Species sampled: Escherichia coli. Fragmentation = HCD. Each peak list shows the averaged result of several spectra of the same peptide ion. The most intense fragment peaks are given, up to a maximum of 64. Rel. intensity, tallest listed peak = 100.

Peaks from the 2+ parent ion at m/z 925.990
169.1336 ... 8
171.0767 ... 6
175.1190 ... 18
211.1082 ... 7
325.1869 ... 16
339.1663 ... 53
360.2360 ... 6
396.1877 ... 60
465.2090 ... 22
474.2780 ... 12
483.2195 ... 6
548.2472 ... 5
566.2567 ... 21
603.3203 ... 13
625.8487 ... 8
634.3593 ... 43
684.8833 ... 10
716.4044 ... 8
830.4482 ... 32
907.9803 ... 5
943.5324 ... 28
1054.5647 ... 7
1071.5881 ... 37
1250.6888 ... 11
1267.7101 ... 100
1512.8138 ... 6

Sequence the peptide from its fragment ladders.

Precursor neutral mass is 1849.965 Da (m/z 925.990, charge state 2+).

Reading from the C-terminal end, the y series starts at water plus a proton (19.018):
y1 175.1190: +156.1012 = R
y3 360.2360: +185.1170 = perhaps G + K (order unknown)
y4 474.2780: +114.0420 = N
y5 603.3203: +129.0423 = E
y6 716.4044: +113.0841 = L/I
y7 830.4482: +114.0438 = N
y8 943.5324: +113.0842 = L/I
y9 1071.5881: +128.0557 = Q
y11 1267.7101: +196.1220 = perhaps P + V (order unknown)
y(n) 1512.8138: +245.1037 = an unread stretch
Step from the final y ion to the whole peptide (MH+): 338.16 = an unread stretch

Here is the b series, read from the N-terminus and starting from a proton (1.007):
b(n) 211.1082: +210.1009 = an unread stretch
b(n) 339.1663: +128.0581 = Q
b(n) 396.1877: +57.0214 = G
b(n) 483.2195: +87.0318 = S

The complement of y 1267.7101 lies 101.05 from b 483.2195: T

From these steps alone: <gap 210.1009>QGST<gap 196.1220>QLNLEN<gap 185.1170>R. Leu and Ile weigh the same, so both are written L.

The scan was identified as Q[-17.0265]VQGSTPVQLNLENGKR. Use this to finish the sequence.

Q[-17.0265]V weighs 210.100, for the gap of 210.1009.
PV weighs 196.121, for the gap of 196.1220.
GK weighs 185.116, for the gap of 185.1170.
Whole peptide: calculated 1849.965 Da, measured 1849.965.

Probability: 0.99
Fragment assignments: y1 at 175.12, y3 at 360.24, y4 at 474.28, y5 at 603.32, y6 at 716.40, y7 at 830.45, y8 at 943.53, y9 at 1071.59, y11 at 1267.71, y11^2+ at 634.36, y12^2+ at 684.88, y14 at 1512.81, b2 at 211.11, b3 at 339.17, b4 at 396.19, b5 at 483.22, y9-NH3 at 1054.56, y11-NH3 at 1250.69, y11-NH3^2+ at 625.85, b5-H2O at 465.21, b6-H2O at 566.26, PVQ internal at 325.19